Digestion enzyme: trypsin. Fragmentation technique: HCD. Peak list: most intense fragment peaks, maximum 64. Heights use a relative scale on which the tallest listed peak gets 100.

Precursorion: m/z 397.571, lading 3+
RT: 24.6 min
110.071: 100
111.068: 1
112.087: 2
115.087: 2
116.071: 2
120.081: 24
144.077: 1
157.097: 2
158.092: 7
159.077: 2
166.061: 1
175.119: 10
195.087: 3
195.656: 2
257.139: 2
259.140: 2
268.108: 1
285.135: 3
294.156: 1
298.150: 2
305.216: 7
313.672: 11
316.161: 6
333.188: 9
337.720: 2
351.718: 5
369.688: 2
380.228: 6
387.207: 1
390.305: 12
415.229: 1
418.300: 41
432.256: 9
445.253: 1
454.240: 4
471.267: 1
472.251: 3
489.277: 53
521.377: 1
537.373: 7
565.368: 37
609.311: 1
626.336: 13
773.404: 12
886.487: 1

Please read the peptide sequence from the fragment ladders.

Converting the precursor at m/z 397.571 (3+) to neutral mass gives 1189.691 Da.

In the y series, reading runs from the C-terminus and begins at water plus a proton (19.018):
y1 175.119: +156.101 = R
y3 333.188: +158.069 = maybe A + S, or G + T; order not shown
y4 432.256: +99.068 = V
y5 489.277: +57.021 = G
y6 626.336: +137.059 = H
y7 773.404: +147.068 = F
Last y -> MH+ (whole peptide): 417.29 = L/I with the terminal +304.21

Reading from the N-terminal end, the b series starts at a proton (1.007):
b1 418.300: +417.293 = L/I with the terminal +304.21
b2 565.368: +147.068 = F

So far the sequence reads (tmtpro)-LFHGV<gap 158.069>R, with masses in place of the unread parts. L stands for leucine or isoleucine, which have the same mass.

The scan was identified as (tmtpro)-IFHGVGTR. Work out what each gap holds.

The gap of 158.069 is GT, calculated 158.069.
Peptide mass: 1189.689 Da (calculated).

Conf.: firm, 99%
Fragment matches: immonium H 110.07; immonium R-NH3 112.09; immonium F 120.08; internal GV 157.10; y1-NH3 158.09; internal GT 159.08; y1 175.12; internal HG 195.09; internal FH-CO 257.14; y2-NH3 259.14; internal FH 285.14; internal HGV 294.16; whole tag 305.22; y6(2+) 313.67; y3-NH3 316.16; y3 333.19; b3(2+) 351.72; b4(2+) 380.23; y7(2+) 387.21; a1 390.31; y4-NH3 415.23; b1 418.30; y4 432.26; y5-H2O 471.27; y5-NH3 472.25; y5 489.28; a2 537.37; b2 565.37; y6-NH3 609.31; y6 626.34; y7 773.40